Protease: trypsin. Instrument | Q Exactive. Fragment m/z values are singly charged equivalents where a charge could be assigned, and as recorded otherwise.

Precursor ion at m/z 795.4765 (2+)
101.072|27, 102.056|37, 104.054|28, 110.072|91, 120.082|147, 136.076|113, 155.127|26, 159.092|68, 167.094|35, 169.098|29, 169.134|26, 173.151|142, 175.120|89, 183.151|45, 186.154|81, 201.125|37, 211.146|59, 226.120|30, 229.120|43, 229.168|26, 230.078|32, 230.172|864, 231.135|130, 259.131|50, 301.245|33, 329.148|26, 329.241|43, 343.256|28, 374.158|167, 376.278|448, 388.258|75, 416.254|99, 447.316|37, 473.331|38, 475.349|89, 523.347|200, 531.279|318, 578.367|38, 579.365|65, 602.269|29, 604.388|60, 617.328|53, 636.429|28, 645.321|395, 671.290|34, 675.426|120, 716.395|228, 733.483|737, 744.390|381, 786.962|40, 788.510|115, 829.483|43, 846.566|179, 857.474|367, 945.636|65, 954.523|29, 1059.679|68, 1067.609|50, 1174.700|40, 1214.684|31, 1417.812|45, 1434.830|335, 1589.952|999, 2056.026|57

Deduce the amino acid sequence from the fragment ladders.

The precursor m/z of 795.4765 at charge 2+ translates to a neutral mass of 1588.938 Da.

Reading the y ions from the C-terminus, with water plus a proton (19.018) as the start:
y1 376.278: +357.260 = K(+229.16)
y2 523.347: +147.069 = F
y3 636.429: +113.082 = L/I
y4 733.483: +97.054 = P
y5 846.566: +113.083 = L/I
y6 945.636: +99.070 = V
y7 1059.679: +114.043 = N
y8 1174.700: +115.021 = D
Delta (MH+ - last y): 415.25 = W with the terminal +229.16

b series read N-terminus first; origin at a proton (1.007):
b1 416.254: +415.247 = W with the terminal +229.16
b2 531.279: +115.025 = D
b3 645.321: +114.042 = N
b4 744.390: +99.069 = V
b5 857.474: +113.084 = L/I
b6 954.523: +97.049 = P
b7 1067.609: +113.086 = L/I
b8 1214.684: +147.075 = F
Step from the last b ion to MH+ less water: 357.25 = K(+229.16)

[+229.1629]-WDNVLPLFK[+229.1629] matches; calculated mass 1588.938 Da. The masses do not tell L from I, so that choice is not read from the ladders.

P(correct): 99%
Fragment assignments:
1589.952  p
230.172  tag ion
733.483  y4
376.278  y1
645.321  b3
744.390  b4
857.474  b5
531.279  b2
716.395  a4
523.347  y2
846.566  y5
120.082  F immonium
416.254  b1
388.258  a1
159.092  W immonium
1059.679  y7
945.636  y6
211.146  int LP
617.328  a3
1067.609  b7
183.151  int LP-CO
829.483  a5
1174.700  y8
786.962  p-NH3^2
230.078  int DN
1214.684  b8
954.523  b6
636.429  y3
329.148  int DNV